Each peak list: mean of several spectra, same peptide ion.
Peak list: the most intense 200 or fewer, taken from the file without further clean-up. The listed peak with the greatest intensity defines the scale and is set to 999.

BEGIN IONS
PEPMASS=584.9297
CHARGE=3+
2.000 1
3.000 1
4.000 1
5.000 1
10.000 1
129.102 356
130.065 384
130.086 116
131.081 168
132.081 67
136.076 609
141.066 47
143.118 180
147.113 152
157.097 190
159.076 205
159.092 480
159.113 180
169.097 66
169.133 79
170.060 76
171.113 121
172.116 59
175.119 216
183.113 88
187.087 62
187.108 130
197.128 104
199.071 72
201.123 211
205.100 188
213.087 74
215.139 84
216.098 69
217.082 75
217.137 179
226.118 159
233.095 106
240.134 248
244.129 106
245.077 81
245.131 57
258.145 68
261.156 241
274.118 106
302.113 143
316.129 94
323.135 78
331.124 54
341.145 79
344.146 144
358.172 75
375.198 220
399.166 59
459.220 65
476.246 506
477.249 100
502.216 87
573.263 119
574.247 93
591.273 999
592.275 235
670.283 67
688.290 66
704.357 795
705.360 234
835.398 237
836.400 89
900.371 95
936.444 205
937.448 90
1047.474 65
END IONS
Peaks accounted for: y1 +K 147.11; y2 +N 261.16; y2 2+ 131.08; y3 +N 375.20; y4 +T 476.25; y5 +D 591.27; y6 +I 704.36; y7 +M 835.40; y8 +T 936.44; b2 +AS 159.08; b3 +V 258.15; b5 +ED 502.22; b6 +W 688.29; y1-H2O 129.10; y1-NH3 130.09; y2-NH3 244.13; y3-NH3 358.17; y4-NH3 459.22; y5-H2O 573.26; y5-NH3 574.25; y9-H2O 1047.47; b2-H2O 141.07; b3-H2O 240.13; b6-H2O 670.28; b8-H2O 900.37; int SV-CO 159.11; int SV-H2O 169.10; int SV 187.11; int DT-H2O 199.07; int TM-CO 205.10; int TN 216.10; int DT 217.08; int MI-CO 217.14; int TM 233.10; int ED 245.08; int MI 245.13; int DW-CO 274.12; int DW 302.11; int WE 316.13; int DTN 331.12; int VED 344.15; imm(W) 159.09; y4 isotope 477.25; y5 isotope 592.28; y6 isotope 705.36; y7 isotope 836.40; y8 isotope 937.45
Possible identities:
1) ASVEDWETMIDTNNK: 0.99
Explained intensity: 74%
Backbone bonds with an ion: 12 of 14
From protein: NADP-dependent 3-hydroxy acid dehydrogenase YdfG (ydfG, P39831)
Order taken from the database: A1-S2, E4-D5

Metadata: The sample was obtained from Escherichia coli. Fragmentation technique: HCD.